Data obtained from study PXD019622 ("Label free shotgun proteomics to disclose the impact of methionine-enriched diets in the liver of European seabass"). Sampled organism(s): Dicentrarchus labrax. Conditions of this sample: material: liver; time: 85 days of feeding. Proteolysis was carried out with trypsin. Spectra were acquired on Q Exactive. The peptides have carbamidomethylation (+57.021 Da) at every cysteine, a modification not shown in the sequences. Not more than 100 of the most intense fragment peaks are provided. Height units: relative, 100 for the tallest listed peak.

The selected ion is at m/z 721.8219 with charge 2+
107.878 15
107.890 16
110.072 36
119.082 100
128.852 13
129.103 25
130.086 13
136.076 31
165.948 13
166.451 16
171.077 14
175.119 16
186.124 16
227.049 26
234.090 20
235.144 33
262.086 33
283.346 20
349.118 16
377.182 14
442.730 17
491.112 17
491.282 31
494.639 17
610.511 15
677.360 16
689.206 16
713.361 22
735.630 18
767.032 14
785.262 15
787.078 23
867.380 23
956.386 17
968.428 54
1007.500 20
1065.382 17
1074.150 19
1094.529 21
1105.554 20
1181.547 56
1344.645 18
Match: TCSSSGWWGSTVK - 90%
Mods: only the fixed ones; Chemical formula: C62H91N17O21S; Calculated mass: 1441.6296 Da; Backbone bonds with an ion: 5 of 12; Neutral mass: 1441.629 Da; Order not fixed by the main ion series: T1-C2, S5-W7, G9-K13
Ions assigned: 129.103 is y1-H2O, 130.086 is y1-NH3, 234.090 is a2, 262.086 is b2, 349.118 is b3, 491.282 is y5, 677.360 is y6, 1007.500 is y9, 1094.529 is y10, 1181.547 is y11